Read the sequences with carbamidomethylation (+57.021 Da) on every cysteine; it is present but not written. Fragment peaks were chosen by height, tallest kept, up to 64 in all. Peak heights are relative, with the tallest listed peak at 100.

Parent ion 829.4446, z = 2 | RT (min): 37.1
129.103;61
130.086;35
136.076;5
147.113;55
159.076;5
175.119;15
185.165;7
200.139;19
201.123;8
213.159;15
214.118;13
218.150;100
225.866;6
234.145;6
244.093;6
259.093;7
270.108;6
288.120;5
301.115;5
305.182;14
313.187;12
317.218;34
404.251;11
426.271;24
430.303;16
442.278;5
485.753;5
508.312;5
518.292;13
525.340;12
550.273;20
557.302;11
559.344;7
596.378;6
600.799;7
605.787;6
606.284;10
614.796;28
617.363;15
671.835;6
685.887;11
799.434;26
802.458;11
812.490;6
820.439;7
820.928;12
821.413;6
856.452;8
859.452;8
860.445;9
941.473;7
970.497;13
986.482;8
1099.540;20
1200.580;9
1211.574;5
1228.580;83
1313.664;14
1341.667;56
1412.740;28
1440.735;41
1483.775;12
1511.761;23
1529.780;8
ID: ASELRELGNEELVAK
How sure: secure, 99%
Modified residues: none; Calculated monoisotopic mass: 1656.8683 Da; Error: +3.8 ppm; Explained intensity: 78%; Cleavages seen: 11 of 14; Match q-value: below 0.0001; Source protein: Large ribosomal subunit protein uL29 (rpmC, A0ABY6IA89); Measured neutral mass: 1656.875 Da; Residues whose order the peaks leave open: A1-S2, L4-R5, E6-L7
Identified fragments: 129.103: y1-H2O, 130.086: y1-NH3, 147.113: y1, 159.076: b2, 185.165: LV-CO internal, 200.139: y2-H2O, 201.123: y2-NH3, 213.159: LV internal, 218.150: y2, 244.093: NE internal, 259.093: EE internal, 270.108: b3-H2O, 288.120: b3, 301.115: GNE internal, 317.218: y3, 430.303: y4, 485.753: b9^2+, 550.273: b10^2+, 557.302: b5, 559.344: y5, 605.787: b11-H2O^2+, 606.284: b11-NH3^2+, 614.796: b11^2+, 685.887: y12^2+, 799.434: b7, 820.439: p-H2O^2+, 820.928: p-NH3^2+, 856.452: b8, 859.452: y8, 970.497: b9, 1099.540: b10, 1200.580: a11, 1228.580: b11, 1313.664: a12, 1341.667: b12, 1412.740: a13, 1440.735: b13, 1483.775: a14, 1511.761: b14

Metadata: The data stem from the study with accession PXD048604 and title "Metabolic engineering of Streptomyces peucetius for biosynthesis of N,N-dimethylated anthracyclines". Sampled organism(s): Streptomyces peucetius subsp. caesius. Proteins were subjected to digestion with trypsin. Instrument: Q Exactive HF; fragmentation: HCD.